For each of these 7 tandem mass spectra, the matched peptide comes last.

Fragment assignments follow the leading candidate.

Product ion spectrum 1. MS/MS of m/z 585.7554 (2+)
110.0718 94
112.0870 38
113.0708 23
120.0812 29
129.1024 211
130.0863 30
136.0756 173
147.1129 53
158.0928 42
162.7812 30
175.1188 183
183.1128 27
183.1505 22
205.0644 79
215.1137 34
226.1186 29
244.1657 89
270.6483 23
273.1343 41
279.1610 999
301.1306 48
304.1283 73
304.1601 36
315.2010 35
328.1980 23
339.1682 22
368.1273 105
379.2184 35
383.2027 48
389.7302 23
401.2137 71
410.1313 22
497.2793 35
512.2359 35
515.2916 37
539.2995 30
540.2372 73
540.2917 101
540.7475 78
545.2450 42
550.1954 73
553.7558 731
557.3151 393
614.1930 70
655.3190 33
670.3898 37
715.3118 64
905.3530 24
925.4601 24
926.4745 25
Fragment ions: [(112.09, "imm R-NH3"), (136.08, "imm Y"), (158.09, "y1-NH3"), (175.12, "y1"), (205.06, "b2"), (270.65, "y4-NH3++"), (279.16, "y4++"), (304.13, "b3-CH4SO"), (304.16, "y2"), (368.13, "b3"), (383.20, "internal-PRE"), (512.24, "y8++"), (539.30, "y4-H2O"), (540.29, "y4-NH3"), (550.20, "b5-CH4SO"), (553.76, "p-CH4SO++"), (557.32, "y4"), (614.19, "b5"), (655.32, "y5-NH3")]
Interpretation: M(+15.99)GYMDPRER, probability 99%
Molecular formula: C47H75N15O16S2
Calculated monoisotopic mass: 1169.4958 Da
Backbone bonds with an ion: 6 of 8

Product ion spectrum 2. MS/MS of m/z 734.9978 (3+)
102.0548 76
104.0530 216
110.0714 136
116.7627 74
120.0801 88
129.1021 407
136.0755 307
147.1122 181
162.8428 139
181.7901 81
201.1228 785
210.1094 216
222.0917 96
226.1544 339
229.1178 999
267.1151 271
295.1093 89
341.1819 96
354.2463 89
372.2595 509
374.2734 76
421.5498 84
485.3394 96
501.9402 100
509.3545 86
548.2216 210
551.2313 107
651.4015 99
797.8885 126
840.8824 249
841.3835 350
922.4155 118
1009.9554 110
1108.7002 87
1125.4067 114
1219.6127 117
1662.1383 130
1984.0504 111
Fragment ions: [(102.05, "imm E"), (104.05, "imm M"), (120.08, "imm F"), (129.10, "y1-H2O"), (136.08, "imm Y"), (147.11, "y1"), (201.12, "a2"), (226.15, "internal-PK"), (229.12, "b2"), (267.12, "internal-MY-CO"), (295.11, "internal-MY"), (354.25, "y3-H2O"), (372.26, "y3"), (485.34, "y4"), (840.88, "y15++"), (841.38, "y15++ isotope"), (922.42, "y16++"), (1219.61, "y10")]
Interpretation: VEMYSGSDDDDDFNKLPKK, probability 90%
Molecular formula: C94H143N23O36S
Calculated monoisotopic mass: 2201.9787 Da
Backbone bonds with an ion: 7 of 18

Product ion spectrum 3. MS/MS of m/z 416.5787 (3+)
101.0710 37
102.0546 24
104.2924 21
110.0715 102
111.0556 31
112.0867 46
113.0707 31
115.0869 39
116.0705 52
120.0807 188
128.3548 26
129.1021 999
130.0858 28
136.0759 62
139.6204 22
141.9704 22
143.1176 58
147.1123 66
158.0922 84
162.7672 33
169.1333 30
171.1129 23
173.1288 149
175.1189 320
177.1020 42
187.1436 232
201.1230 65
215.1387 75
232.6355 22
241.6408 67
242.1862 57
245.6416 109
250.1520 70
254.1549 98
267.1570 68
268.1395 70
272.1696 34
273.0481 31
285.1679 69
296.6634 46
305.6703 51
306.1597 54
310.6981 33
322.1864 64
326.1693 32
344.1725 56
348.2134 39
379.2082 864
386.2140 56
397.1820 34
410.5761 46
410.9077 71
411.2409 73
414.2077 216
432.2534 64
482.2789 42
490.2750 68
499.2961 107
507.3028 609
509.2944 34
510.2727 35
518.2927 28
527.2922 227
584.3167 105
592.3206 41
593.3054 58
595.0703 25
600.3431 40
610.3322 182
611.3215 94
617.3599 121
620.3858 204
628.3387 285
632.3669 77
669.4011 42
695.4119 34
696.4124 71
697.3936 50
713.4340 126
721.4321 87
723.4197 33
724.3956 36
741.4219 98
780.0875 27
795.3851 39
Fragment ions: [(101.07, "a1"), (102.05, "imm E"), (112.09, "imm R-NH3"), (120.08, "imm F"), (158.09, "y1-NH3"), (175.12, "y1"), (187.14, "internal-IT-CO"), (215.14, "internal-IT"), (242.19, "internal-LK"), (245.64, "y4-NH3++"), (254.15, "y4++"), (267.16, "b2-H2O"), (268.14, "b2-NH3"), (285.17, "b2"), (305.67, "b5-H2O++"), (306.16, "b5-NH3++"), (310.70, "y5++"), (322.19, "y2"), (379.21, "y3"), (386.21, "a3"), (397.18, "b3-NH3"), (410.58, "p-H2O+++"), (414.21, "b3"), (482.28, "y8++"), (490.28, "y4-NH3"), (499.30, "a4"), (507.30, "y4"), (527.29, "b4"), (600.34, "a5"), (610.33, "b5-H2O"), (620.39, "y5"), (628.34, "b5"), (721.43, "y6"), (723.42, "b6-H2O"), (724.40, "b6-NH3"), (741.42, "b6")]
Interpretation: QREITLKGFR, probability 99%
Molecular formula: C55H94N18O15
Calculated monoisotopic mass: 1246.7146 Da
Backbone bonds with an ion: 8 of 9

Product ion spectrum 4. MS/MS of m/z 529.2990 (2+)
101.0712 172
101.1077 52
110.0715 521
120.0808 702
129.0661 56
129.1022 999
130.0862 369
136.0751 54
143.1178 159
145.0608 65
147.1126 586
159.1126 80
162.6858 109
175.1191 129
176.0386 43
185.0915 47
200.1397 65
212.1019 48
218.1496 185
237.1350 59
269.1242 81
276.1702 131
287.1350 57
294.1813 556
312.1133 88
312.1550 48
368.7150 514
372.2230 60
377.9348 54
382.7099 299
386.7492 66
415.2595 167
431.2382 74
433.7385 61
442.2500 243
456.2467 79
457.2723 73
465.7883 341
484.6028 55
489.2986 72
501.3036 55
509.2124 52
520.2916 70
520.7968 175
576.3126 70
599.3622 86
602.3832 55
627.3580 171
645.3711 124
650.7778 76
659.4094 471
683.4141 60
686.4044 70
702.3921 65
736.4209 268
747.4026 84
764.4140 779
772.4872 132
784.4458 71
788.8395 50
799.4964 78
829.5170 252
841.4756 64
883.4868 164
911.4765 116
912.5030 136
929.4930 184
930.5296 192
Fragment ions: [(101.11, "imm K"), (110.07, "imm H"), (120.08, "imm F"), (129.10, "y1-H2O"), (130.09, "y1-NH3"), (145.06, "b2"), (147.11, "y1"), (276.17, "y2-H2O"), (294.18, "y2"), (382.71, "b7++"), (431.24, "y3"), (456.25, "b8++"), (457.27, "y7++"), (520.29, "p-H2O++"), (599.36, "a6"), (627.36, "b6"), (686.40, "y5"), (736.42, "a7"), (764.41, "b7"), (799.50, "y6"), (883.49, "a8"), (911.48, "b8")]
Interpretation: GSNLRVHFK, probability 98%
Molecular formula: C47H76N16O12
Calculated monoisotopic mass: 1056.5829 Da
Backbone bonds with an ion: 6 of 8

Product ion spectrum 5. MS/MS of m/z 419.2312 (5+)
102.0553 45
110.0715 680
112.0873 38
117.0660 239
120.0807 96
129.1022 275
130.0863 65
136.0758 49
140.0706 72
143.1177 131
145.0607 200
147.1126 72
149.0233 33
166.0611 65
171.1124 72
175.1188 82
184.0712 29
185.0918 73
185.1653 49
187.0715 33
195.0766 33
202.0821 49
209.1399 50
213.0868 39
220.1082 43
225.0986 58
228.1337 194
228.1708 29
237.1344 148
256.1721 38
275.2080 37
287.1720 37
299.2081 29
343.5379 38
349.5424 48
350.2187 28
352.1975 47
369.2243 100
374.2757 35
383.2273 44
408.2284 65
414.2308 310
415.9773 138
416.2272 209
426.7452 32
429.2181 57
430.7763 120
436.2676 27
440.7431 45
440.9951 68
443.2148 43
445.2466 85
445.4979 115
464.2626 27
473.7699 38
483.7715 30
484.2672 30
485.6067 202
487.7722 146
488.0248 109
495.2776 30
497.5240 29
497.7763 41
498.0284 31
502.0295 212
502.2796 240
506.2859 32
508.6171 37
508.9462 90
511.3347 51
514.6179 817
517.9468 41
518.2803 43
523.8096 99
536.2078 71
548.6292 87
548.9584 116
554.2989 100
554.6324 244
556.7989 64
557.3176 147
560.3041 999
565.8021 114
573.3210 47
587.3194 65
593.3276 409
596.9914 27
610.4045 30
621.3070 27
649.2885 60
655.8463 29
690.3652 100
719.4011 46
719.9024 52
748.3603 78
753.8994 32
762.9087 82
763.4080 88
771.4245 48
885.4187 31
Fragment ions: [(110.07, "imm H"), (112.09, "imm R-NH3"), (117.07, "a2"), (143.12, "internal-GL-CO"), (145.06, "b2"), (171.11, "internal-GL"), (175.12, "y1"), (184.07, "b3-H2O"), (185.09, "internal-PS"), (202.08, "b3"), (209.14, "internal-VH-CO"), (225.10, "internal-HS"), (228.13, "internal-GGL"), (237.13, "internal-VH"), (350.22, "internal-LVH"), (352.20, "y3-NH3"), (369.22, "y3"), (414.23, "b5"), (416.23, "b14+++"), (485.61, "y14+++"), (506.29, "y4"), (514.62, "y15+++"), (557.32, "y10++"), (560.30, "y16+++"), (593.33, "y17+++"), (690.37, "y6"), (719.40, "y14-NH3++"), (719.90, "y14-NH3++ isotope"), (762.91, "y15-NH3++"), (763.41, "y15-NH3++ isotope"), (771.42, "y15++")]
Interpretation: SGGLVHSGGARPGLRPSHPPR, probability 99%
Molecular formula: C89H146N34O25
Calculated monoisotopic mass: 2091.1198 Da
Backbone bonds with an ion: 12 of 20

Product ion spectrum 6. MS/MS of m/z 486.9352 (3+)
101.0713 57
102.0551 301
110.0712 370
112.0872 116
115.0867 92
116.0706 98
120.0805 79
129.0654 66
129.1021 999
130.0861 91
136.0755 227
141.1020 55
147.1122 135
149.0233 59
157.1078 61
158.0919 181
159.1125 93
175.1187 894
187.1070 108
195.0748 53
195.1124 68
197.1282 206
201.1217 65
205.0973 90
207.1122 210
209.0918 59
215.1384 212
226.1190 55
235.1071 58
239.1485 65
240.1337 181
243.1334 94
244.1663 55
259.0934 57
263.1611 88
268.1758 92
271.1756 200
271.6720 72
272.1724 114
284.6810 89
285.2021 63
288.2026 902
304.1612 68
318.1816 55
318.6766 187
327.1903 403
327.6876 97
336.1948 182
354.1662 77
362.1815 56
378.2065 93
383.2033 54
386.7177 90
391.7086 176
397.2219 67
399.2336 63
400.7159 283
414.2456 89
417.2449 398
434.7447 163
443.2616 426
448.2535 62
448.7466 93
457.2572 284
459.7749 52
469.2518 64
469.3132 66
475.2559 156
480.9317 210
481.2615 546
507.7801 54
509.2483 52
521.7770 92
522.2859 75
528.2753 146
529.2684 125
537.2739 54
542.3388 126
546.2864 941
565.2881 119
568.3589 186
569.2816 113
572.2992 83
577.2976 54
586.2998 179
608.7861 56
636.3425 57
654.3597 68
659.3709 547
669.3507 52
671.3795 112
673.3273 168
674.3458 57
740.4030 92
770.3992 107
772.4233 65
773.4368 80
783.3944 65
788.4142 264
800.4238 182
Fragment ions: [(102.06, "imm E"), (112.09, "imm R-NH3"), (157.11, "y1-H2O"), (158.09, "y1-NH3"), (175.12, "y1"), (215.14, "internal-EL-CO"), (243.13, "internal-EL"), (259.09, "internal-EE"), (263.16, "b4-NH3++"), (268.18, "b2-NH3"), (271.18, "y2-NH3"), (271.67, "b4++"), (285.20, "b2"), (288.20, "y2"), (327.19, "b5-H2O++"), (336.19, "b5++"), (391.71, "b6-H2O++"), (397.22, "b3-NH3"), (399.23, "y3-H2O"), (400.72, "b6++"), (414.25, "b3"), (417.24, "y3"), (448.25, "b7-H2O++"), (448.75, "b7-NH3++"), (457.26, "b7++"), (480.93, "p-H2O+++"), (481.26, "p-NH3+++"), (521.78, "b8++"), (528.28, "y4-H2O"), (542.34, "b4"), (546.29, "y4"), (577.30, "b9-H2O++"), (586.30, "b9++"), (654.36, "b5-NH3"), (659.37, "y5"), (671.38, "b5"), (770.40, "y6-H2O"), (783.39, "b6-NH3"), (788.41, "y6"), (800.42, "b6")]
Interpretation: KREKEELEEIR, probability 99%
Molecular formula: C61H107N19O22
Calculated monoisotopic mass: 1457.7838 Da
Backbone bonds with an ion: 9 of 10

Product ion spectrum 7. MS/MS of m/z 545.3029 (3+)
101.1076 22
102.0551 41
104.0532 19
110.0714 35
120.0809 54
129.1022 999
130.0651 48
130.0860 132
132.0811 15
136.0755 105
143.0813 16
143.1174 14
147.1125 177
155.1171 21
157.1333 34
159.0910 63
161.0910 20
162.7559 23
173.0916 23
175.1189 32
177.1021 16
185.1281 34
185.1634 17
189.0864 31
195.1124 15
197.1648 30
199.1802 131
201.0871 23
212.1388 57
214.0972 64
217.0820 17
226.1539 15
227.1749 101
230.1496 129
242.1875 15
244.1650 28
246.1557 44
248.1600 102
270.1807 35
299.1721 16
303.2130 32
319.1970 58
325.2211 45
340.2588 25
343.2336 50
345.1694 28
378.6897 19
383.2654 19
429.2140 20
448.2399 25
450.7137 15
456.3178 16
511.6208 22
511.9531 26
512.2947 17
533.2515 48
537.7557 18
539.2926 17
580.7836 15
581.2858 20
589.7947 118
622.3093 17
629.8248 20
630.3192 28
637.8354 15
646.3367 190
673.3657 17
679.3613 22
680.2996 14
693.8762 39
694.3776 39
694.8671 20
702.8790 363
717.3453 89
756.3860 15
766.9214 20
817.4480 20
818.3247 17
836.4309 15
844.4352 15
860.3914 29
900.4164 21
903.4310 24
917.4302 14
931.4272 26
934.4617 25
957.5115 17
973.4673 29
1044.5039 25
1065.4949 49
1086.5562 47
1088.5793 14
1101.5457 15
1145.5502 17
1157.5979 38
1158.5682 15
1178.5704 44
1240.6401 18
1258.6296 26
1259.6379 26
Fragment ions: [(101.11, "imm K"), (102.06, "imm E"), (104.05, "imm M"), (129.10, "y1-H2O"), (130.09, "y1-NH3"), (147.11, "y1"), (212.14, "b2-H2O"), (230.15, "b2"), (248.16, "y2"), (319.20, "y3"), (325.22, "b3-H2O"), (340.26, "internal-LLL"), (343.23, "b3"), (448.24, "y4"), (456.32, "b4"), (511.62, "y13+++"), (511.95, "y13+++ isotope"), (533.25, "y9++"), (580.78, "y10-H2O++"), (581.29, "y10-NH3++"), (589.79, "y10++"), (646.34, "y11++"), (693.88, "b12++"), (694.38, "b12++ isotope"), (702.88, "y12++"), (766.92, "y13++"), (817.45, "p++"), (917.43, "y8-NH3"), (934.46, "y8"), (1065.49, "y9")]
Interpretation: TKLLLMSRNEEATK, probability 99%
Molecular formula: C69H124N20O23S
Calculated monoisotopic mass: 1632.8869 Da
Backbone bonds with an ion: 10 of 13

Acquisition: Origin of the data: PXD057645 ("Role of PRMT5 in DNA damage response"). The sample material stems from Homo sapiens. The sample: treatment: untreated. Proteins were cut into peptides with trypsin. MS instrument: Orbitrap Exploris 240 | fragmentation: HCD.